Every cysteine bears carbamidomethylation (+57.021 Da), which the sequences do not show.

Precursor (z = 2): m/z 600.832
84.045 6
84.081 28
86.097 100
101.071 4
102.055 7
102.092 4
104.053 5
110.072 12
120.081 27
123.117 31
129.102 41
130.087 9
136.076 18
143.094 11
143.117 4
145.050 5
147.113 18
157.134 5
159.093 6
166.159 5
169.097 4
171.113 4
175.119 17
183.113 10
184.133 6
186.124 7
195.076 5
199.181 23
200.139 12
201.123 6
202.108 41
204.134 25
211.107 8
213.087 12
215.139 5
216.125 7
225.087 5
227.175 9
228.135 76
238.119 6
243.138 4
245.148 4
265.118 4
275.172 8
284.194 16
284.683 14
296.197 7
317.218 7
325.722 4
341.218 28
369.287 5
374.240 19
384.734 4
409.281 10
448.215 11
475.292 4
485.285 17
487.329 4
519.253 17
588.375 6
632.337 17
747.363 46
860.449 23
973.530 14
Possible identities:
  LNLIDLAGSER - firm
Chemical formula: C51H89N15O18
Measured neutral mass: 1199.649 Da
Order not shown by the fragments: L1-N2, G8-E10
Fragment matches:
| m/z | ion |
|---|---|
| 84.05 | immonium E-H2O |
| 86.10 | immonium L/I |
| 102.06 | immonium E |
| 175.12 | y(1) |
| 200.14 | a(2) |
| 211.11 | b(2)-NH3 |
| 228.14 | b(2) |
| 341.22 | b(3) |
| 448.22 | y(4) |
| 519.25 | y(5) |
| 632.34 | y(6) |
| 747.36 | y(7) |
| 860.45 | y(8) |
| 973.53 | y(9) |

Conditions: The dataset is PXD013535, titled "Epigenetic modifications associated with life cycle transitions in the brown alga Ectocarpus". This one is from Ectocarpus siliculosus. The study surveys histone post-translational modifications in the brown alga Ectocarpus by mass spectrometry of gel-purified histones. It combines this census with ChIP-seq and RNA-seq of sporophyte and gametophyte generations to relate histone marks to generation-biased gene expression. The deposited runs are identification runs. Conditions of this sample: strain: Ec32; material: histones from isolated nuclei; extract: acid-extracted histones, SDS-PAGE gel band, protease digest. Cleaved with trypsin. The measurements used Q Exactive HF-X as the mass spectrometer and HCD for fragmentation.